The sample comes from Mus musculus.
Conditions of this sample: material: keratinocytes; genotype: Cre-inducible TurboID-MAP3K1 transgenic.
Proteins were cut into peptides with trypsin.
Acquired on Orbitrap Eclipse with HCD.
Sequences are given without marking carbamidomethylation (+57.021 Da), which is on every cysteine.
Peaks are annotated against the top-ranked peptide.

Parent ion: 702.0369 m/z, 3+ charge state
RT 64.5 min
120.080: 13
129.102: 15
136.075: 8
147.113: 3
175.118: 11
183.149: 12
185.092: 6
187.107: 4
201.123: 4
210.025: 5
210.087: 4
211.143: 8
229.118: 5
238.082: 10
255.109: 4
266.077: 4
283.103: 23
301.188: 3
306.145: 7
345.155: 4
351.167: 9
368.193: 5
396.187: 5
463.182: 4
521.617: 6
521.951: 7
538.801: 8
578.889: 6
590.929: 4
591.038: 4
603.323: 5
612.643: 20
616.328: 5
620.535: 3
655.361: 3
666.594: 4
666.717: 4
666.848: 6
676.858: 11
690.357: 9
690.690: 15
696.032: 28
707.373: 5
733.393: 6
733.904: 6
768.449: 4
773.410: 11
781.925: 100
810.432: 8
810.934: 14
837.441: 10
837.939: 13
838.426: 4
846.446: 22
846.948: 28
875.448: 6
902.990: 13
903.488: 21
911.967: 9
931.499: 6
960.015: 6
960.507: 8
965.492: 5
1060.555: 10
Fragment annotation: no ion series assigned
First choice: no confident match